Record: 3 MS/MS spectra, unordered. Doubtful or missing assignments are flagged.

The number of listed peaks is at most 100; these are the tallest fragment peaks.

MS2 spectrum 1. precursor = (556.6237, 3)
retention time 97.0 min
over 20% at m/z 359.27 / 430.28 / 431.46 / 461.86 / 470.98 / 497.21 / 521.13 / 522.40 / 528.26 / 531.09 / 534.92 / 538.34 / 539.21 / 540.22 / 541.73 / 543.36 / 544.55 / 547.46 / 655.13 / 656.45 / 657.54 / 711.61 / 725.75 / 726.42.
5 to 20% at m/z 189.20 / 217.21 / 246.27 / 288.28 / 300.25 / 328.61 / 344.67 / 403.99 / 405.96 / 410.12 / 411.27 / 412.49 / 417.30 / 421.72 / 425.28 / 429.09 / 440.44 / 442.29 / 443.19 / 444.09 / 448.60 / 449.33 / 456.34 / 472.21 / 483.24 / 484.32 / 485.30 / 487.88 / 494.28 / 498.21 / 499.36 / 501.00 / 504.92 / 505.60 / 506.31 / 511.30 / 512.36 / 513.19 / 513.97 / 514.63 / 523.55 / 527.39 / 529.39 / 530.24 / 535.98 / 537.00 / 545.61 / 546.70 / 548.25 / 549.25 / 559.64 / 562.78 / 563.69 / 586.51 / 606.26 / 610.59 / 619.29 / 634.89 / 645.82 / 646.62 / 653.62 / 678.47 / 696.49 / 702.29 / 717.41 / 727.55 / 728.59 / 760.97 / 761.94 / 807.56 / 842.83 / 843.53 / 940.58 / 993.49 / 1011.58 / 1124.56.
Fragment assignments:
y2 246.27
b3-18 300.25
y3 359.27
y8^2 421.72
y4 430.28
y4 iso1 431.46
b10^2 506.31
b6-18 531.09
y5 543.36
b11^2 562.78
b12^2 619.29
y6 656.45
y6 iso1 657.54
b14^2 711.61
b15^2 760.97
Leading candidate: SETSGSFEDALLAIVK as its M+1 isotope - high, 90%
Mods: none | Calculated monoisotopic mass: 1665.8461 Da | Share of listed intensity explained: 25%

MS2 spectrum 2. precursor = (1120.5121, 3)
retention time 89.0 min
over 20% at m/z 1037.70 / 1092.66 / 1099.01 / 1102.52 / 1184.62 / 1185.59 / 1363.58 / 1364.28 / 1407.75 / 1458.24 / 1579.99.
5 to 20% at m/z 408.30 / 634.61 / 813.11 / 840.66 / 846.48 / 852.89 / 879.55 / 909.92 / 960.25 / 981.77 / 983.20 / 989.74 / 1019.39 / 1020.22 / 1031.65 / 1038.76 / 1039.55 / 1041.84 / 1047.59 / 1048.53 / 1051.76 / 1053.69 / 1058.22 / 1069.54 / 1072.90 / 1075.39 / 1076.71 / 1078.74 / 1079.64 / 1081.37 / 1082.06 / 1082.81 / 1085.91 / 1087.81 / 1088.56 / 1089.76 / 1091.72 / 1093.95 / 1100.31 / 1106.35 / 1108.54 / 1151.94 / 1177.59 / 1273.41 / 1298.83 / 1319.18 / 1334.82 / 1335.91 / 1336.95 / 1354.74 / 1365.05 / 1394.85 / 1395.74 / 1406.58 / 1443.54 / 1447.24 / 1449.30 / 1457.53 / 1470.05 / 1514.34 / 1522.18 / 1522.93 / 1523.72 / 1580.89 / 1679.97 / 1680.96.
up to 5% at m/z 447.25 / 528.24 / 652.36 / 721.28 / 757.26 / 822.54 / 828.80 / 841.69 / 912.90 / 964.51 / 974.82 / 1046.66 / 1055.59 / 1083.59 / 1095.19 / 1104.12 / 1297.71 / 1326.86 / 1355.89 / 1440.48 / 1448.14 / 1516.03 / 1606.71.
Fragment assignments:
y7 822.54
y16^2 840.66
y8 879.55
y10 1037.70
y10 iso1 1038.76
y19^2 1046.66
y31^3 1087.81
b21^2 1088.56
y11 1184.62
y12 1297.71
y25^2 1335.91
y26^2 1364.28
y27^2 1407.75
y28-18^2 1449.30
y28^2 1458.24
y29^2 1522.93
y16 1679.97
b16 1680.96
Leading candidate: VTDETSGCSLTCAQFHPDGLIFGTGTMDSQIK - high, 90%

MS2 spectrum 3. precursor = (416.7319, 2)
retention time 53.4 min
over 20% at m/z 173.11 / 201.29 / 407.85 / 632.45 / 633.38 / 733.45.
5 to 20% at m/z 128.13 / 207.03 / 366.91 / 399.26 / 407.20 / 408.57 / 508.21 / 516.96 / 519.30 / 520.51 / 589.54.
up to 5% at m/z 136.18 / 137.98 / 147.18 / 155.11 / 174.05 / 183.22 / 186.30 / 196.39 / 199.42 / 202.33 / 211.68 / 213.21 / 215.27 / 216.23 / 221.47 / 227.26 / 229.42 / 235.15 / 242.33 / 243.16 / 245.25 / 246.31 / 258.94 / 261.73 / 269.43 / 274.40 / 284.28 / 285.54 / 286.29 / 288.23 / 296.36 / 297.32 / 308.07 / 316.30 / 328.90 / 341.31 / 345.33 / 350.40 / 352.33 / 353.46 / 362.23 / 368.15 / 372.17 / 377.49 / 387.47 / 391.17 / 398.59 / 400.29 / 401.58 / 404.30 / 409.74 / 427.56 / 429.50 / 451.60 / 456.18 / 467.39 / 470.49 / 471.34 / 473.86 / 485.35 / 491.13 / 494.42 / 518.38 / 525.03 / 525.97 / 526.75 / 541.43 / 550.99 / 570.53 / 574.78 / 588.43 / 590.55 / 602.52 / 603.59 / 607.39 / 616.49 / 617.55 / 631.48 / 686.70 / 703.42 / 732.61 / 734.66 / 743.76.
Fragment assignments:
a2 173.11
b2-18 183.22
b2 201.29
b3-18 296.36
y3 404.30
prec-18^2 407.85
y4 519.30
y5 632.45
y5 iso1 633.38
y6 733.45
Leading candidate: VTLDWAK - very low, 30%

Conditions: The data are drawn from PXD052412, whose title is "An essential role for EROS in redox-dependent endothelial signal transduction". This sample is of Homo sapiens origin. Recorded for this sample: strain: HUVEC; material: cells. Digestion protease: trypsin. Data were collected with CID fragmentation on LTQ Orbitrap Elite. Fragments were measured at unit resolution, so match them within 0.5 m/z.